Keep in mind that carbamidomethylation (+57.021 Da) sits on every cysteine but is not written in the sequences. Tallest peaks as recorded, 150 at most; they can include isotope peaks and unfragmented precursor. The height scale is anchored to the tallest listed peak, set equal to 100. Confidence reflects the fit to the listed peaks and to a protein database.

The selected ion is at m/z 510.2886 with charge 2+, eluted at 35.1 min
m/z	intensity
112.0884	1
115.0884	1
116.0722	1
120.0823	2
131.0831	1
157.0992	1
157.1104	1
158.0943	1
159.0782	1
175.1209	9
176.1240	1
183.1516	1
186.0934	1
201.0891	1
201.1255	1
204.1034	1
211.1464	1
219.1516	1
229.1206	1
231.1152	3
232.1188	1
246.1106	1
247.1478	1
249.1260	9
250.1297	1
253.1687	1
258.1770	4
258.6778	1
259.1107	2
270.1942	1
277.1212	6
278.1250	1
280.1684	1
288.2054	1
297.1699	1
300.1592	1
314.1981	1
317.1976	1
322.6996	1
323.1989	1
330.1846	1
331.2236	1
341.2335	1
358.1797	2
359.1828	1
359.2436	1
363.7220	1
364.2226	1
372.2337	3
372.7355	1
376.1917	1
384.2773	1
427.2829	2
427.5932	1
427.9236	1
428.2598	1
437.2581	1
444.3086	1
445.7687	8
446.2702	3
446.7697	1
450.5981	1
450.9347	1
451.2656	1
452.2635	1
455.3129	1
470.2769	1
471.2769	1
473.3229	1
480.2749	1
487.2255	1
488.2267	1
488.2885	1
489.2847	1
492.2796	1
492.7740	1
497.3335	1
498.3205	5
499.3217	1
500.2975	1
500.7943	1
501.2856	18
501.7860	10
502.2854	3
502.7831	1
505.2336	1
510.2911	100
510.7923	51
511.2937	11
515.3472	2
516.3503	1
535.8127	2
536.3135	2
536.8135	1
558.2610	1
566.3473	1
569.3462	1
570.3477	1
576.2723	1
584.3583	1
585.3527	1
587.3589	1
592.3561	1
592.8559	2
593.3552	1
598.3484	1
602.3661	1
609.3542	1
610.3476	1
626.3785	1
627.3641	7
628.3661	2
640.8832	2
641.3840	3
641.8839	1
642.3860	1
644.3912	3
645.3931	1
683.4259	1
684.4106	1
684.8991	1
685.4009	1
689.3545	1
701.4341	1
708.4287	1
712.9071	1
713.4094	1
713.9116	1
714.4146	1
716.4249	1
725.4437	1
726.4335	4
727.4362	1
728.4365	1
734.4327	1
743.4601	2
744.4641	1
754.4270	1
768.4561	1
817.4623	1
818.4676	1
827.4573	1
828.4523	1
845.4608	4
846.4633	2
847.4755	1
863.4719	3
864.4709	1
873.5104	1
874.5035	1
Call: EFVEALRR 99%
Modified residues: none | Elemental formula: C45H74N14O13 | Calculated mass: 1018.5560 Da | Precursor error: +6.5 ppm | Share of listed intensity explained: 87% | Bond coverage: 7 of 7 | Source protein: Interferon-induced helicase C domain-containing protein 1 (IFIH1, Q9BYX4) | Taxon: Homo sapiens | Neutral mass: 1018.563 Da | Order taken from the database: none
Peak annotations: 112.09 imm R-NH3, 120.08 imm F, 157.11 y1-H2O, 158.09 y1-NH3, 175.12 y1, 176.12 y1 M+1, 201.09 internal EA, 201.13 internal VE-CO, 219.15 internal FV-CO, 229.12 internal VE, 247.15 internal FV, 249.13 a2, 250.13 a2 M+1, 258.18 y4(2+), 258.68 y4(2+) M+1, 259.11 b2-H2O, 270.19 internal LR, 277.12 b2, 278.13 b2 M+1, 300.16 internal VEA, 314.20 y2-NH3, 322.70 y5(2+), 323.20 y5(2+) M+1, 331.22 y2, 341.23 internal ALR, 358.18 b3-H2O, 359.18 b3-H2O M+1, 363.72 y6-NH3(2+), 364.22 y6-NH3(2+) M+1, 372.23 y6(2+), 372.74 y6(2+) M+1, 376.19 b3, 427.28 y3-NH3, 437.26 y7-NH3(2+), 444.31 y3, 445.77 y7(2+), 446.27 y7(2+) M+1, 446.77 y7(2+) M+2, 470.28 internal EALR, 471.28 internal EALR M+1, 487.23 b4-H2O, 488.23 b4-H2O M+1, 497.33 y4-H2O, 498.32 y4-NH3, 499.32 y4-NH3 M+1, 501.29 precursor-H2O(2+), 501.79 precursor-H2O(2+) M+1, 502.29 precursor-H2O(2+) M+2, 502.78 precursor-H2O(2+) M+3, 505.23 b4, 510.29 precursor(2+), 510.79 precursor(2+) M+1, 511.29 precursor(2+) M+2, 515.35 y4, 516.35 y4 M+1, 558.26 b5-H2O, 576.27 b5, 626.38 y5-H2O, 627.36 y5-NH3, 628.37 y5-NH3 M+1, 644.39 y5, 645.39 y5 M+1, 689.35 b6, 725.44 y6-H2O, 726.43 y6-NH3, 727.44 y6-NH3 M+1, 728.44 y6-NH3 M+2, 743.46 y6, 744.46 y6 M+1, 817.46 a7, 818.47 a7 M+1, 827.46 b7-H2O, 845.46 b7, 846.46 b7 M+1, 873.51 y7-NH3

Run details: The biological material was derived from Homo sapiens. Proteolysis: trypsin. Ions fragmented via HCD.